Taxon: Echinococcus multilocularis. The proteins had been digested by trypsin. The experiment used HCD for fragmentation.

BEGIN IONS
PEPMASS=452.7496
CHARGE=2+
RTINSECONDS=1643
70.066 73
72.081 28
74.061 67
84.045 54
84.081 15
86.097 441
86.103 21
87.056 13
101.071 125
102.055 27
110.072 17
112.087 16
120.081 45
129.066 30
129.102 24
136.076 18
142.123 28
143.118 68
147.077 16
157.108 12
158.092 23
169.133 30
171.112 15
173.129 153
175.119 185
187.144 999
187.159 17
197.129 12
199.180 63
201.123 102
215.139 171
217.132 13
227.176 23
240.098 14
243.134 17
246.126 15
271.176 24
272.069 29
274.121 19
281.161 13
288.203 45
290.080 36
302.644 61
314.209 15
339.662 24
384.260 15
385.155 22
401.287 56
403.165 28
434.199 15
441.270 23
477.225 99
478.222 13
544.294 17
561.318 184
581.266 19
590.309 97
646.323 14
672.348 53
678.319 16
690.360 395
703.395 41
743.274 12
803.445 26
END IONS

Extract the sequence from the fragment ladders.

The precursor appears at m/z 452.7496 with charge 2+; its neutral mass is 903.485 Da.

y ions read from the C-terminal end; the starting point is water plus a proton (19.018):
y1 175.119: +156.101 = R
y2 288.203: +113.084 = L/I
y3 401.287: +113.084 = L/I
y4 561.318: +160.031 = C(+57.02)
y5 690.360: +129.042 = E
y6 803.445: +113.085 = L/I
End of the y ladder to MH+: 101.05 = T

The spectrum matches TLEC[+57.0215]LLR, whose calculated mass is 903.485 Da. These steps cannot tell L from I.

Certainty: firm
Marked peaks:
74.061,a1
84.045,imm E-H2O
86.097,imm L/I
102.055,imm E
112.087,imm R-NH3
157.108,y1-H2O
158.092,y1-NH3
175.119,y1
187.144,a2
197.129,b2-H2O
199.180,int(LL-CO)
215.139,b2
227.176,int(LL)
243.134,int(LE)
246.126,int(C[+57.0215]L-CO)
271.176,y2-NH3
272.069,int(EC[+57.0215]-H2O)
274.121,int(C[+57.0215]L)
281.161,y4++
288.203,y2
290.080,int(EC[+57.0215])
384.260,y3-NH3
385.155,int(LEC[+57.0215]-H2O)
401.287,y3
403.165,int(LEC[+57.0215])
544.294,y4-NH3
561.318,y4
672.348,y5-H2O
690.360,y5
803.445,y6